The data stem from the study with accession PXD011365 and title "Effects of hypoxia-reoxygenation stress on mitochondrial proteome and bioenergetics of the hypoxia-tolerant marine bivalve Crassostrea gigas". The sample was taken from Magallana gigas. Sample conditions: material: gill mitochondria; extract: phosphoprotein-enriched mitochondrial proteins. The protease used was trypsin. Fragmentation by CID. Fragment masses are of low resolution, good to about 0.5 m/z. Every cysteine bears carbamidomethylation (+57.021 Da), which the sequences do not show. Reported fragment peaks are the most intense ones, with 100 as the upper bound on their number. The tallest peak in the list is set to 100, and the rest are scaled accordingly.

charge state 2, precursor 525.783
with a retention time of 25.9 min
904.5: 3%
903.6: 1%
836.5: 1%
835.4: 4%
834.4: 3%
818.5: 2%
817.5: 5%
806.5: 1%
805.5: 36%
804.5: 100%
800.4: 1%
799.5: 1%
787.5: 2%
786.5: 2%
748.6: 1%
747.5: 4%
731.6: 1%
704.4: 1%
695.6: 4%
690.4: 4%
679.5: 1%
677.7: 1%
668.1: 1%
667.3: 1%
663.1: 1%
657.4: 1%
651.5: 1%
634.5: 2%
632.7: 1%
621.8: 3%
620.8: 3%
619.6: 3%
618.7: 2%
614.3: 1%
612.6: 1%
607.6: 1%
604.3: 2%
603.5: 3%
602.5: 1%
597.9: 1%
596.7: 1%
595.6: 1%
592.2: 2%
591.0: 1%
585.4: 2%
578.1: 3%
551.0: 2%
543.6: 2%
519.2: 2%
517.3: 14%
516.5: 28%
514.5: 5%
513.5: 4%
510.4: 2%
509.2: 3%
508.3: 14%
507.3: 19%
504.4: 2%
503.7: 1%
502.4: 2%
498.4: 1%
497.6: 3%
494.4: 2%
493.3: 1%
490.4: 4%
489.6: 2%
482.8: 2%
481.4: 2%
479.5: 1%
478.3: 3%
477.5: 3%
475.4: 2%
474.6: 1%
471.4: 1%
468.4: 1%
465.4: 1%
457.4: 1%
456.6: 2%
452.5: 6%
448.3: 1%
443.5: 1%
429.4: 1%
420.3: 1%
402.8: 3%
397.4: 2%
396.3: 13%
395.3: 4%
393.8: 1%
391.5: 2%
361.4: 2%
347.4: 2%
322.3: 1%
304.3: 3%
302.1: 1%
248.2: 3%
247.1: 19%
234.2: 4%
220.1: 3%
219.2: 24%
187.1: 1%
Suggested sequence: FVGGSQQISK
Est. probability: 0.99
Bonds covered: 8 of 9 | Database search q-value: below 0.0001 | Order taken from the database: F1-V2
Explained peaks: 219.2 -> a2+, 234.2 -> y2+, 247.1 -> b2+, 304.3 -> b3+, 347.4 -> y3+, 402.8 -> y8++, 475.4 -> y4+, 516.5 -> precursor-H2O++, 585.4 -> y5-H2O+, 603.5 -> y5+, 690.4 -> y6+, 747.5 -> y7+, 748.6 -> y7+ isotope, 786.5 -> y8-H2O+, 804.5 -> y8+, 805.5 -> y8+ isotope, 817.5 -> b8+, 818.5 -> b8+ isotope, 904.5 -> b9+